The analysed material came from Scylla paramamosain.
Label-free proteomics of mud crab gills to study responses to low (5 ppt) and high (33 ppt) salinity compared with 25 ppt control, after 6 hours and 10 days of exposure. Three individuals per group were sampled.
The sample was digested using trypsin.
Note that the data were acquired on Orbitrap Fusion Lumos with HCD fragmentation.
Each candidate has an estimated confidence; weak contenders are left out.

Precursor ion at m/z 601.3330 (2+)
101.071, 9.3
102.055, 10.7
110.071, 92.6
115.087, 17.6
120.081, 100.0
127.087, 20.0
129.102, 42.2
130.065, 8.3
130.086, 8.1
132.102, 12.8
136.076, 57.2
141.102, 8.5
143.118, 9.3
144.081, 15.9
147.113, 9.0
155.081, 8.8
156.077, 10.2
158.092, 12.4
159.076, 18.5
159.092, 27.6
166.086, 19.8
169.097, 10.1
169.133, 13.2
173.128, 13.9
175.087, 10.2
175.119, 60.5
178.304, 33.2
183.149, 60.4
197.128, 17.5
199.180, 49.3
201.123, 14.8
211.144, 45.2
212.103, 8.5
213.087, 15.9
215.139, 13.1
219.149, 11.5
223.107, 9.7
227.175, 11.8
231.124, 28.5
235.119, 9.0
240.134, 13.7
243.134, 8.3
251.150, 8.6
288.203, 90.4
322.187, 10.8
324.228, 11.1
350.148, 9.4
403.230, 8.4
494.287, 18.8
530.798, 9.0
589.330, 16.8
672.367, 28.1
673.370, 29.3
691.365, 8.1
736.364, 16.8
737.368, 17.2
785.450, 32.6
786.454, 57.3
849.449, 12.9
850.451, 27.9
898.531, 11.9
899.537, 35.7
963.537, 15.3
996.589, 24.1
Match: AAPLLM(ox)SVDLR (fair, 65%); alternatively AAPLIM(ox)SVDLR (speculative, 35%)
I/L variants: identical fragment masses.
Identified fragments (first sequence): 115.087 a2, 158.092 y1-NH3, 175.119 y1, 240.134 b3, 288.203 y2, 403.230 y3, 589.330 y5, 672.367 y6-CH4SO, 736.364 y6, 785.450 y7-CH4SO, 849.449 y7, 898.531 y8-CH4SO